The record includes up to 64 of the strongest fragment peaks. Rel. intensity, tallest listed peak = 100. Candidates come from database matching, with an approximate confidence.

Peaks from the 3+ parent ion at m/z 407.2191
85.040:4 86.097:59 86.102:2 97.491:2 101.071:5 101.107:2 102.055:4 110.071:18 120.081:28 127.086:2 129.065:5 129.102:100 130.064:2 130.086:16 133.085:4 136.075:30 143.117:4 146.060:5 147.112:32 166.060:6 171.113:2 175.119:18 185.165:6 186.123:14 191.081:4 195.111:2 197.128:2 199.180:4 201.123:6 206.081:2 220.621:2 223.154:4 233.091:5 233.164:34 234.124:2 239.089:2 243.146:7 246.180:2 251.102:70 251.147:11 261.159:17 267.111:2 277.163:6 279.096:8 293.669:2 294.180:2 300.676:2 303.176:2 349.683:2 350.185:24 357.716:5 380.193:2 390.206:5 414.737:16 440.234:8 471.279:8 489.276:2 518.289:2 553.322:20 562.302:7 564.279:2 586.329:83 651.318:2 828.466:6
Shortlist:
1. DYLGGKPVQSR - confident
PTMs: none; Monoisotopic mass: 1218.6357 Da; Mass error: -0.2 ppm; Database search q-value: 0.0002; Protein's organism: Mus musculus; Residues the ladder does not order: D1-Y2, Q9-S10
Ions assigned:
ion	m/z
y5	586.329
a2	251.102
L/I immonium	86.097
Y immonium	136.075
y1	175.119
y8(2+)	414.737
internal-GK	186.123
y9(2+)	471.279
b2	279.096
internal-GGK	243.146
y8	828.466
y3	390.206
y6(2+)	357.716
Q immonium	101.071
internal-LG-CO	143.117
internal-LG	171.113
y5(2+)	293.669
y4	489.276
internal-PV	197.128
K immonium	101.107

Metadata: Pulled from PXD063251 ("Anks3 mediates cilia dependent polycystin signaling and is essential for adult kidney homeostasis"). Species: Mus musculus. The study asks how Anks3 mediates cilia-dependent polycystin signaling in the kidney. Anks3 was immunoprecipitated from primary kidney cell cultures of an inducible Pkd1 conditional mouse line, with (Pkd1 knockout) or without (wild type) in vitro doxycycline induction, three mice each. The Anks3 interactors and phosphorylation changes were compared by label-free proteomics. Sample conditions: strain: Pkd1 flox/flox; Pax8rtTA; TetOCre; material: primary kidney cell culture; extract: anti-Anks3 immunoprecipitate, 75 kDa gel band. Digestion: trypsin. Run on Q Exactive Plus.